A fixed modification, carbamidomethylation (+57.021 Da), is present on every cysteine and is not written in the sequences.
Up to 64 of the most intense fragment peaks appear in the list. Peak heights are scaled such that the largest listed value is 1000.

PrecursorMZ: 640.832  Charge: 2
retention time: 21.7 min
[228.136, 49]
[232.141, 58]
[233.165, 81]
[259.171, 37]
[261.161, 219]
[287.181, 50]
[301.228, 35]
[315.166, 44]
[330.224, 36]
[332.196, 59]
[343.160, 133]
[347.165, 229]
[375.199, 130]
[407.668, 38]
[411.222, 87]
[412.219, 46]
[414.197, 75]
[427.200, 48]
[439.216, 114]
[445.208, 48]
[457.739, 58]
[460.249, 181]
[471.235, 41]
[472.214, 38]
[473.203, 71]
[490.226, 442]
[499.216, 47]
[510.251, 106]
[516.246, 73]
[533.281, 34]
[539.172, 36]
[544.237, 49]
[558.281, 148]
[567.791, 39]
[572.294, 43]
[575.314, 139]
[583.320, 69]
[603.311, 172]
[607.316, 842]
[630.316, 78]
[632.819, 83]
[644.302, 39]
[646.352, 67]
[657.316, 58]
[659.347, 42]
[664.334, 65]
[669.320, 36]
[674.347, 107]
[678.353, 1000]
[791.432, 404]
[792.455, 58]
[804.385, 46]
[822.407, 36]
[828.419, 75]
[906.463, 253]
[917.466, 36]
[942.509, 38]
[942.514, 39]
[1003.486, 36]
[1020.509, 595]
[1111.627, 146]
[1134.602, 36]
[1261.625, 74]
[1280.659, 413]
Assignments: 232.14 is y2 +GR; 347.17 is y3 +N[+0.9840]; 460.25 is y4 +I; 607.32 is y5 +F; 678.35 is y6 +A; 791.43 is y7 +L; 906.46 is y8 +D; 1020.51 is y9 +N; 261.16 is b2 +FL; 375.20 is b3 +N; 490.23 is b4 +D; 603.31 is b5 +L; 674.35 is b6 +A; 1003.49 is y9-NH3; 472.21 is b4-H2O; 473.20 is b4-NH3; 657.32 is b6-NH3; 804.39 is b7-NH3; 917.47 is b8-NH3; 233.17 is a2; 575.31 is a5; 646.35 is a6; 1280.66 is precursor; 332.20 is LAF internal; 343.16 is LND internal; 414.20 is NDLA internal
Best match: FLNDLAFIN[+0.9840]GR (prob. 99%)
Modifications: deamidation on N9
Chemical formula: C59H89N15O17
Calculated monoisotopic mass: 1279.6561 Da
Share of listed intensity explained: 73%
Backbone bonds with an ion: 8 of 10
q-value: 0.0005
Source protein: Putative ATP/GTP-binding protein (Amuc_0066, B2ULC2)
Position in protein: 138-148
Organism: Akkermansia muciniphila
Precursor neutral mass: 1279.649 Da

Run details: Organism of origin: Akkermansia muciniphila ATCC BAA-835. Recorded for this sample: strain: ATCC BAA-835; treatment: monoculture; medium: BHI base medium; material: cell pellet; time: 24 h. The proteins were cleaved with trypsin. The data come from timsTOF Pro.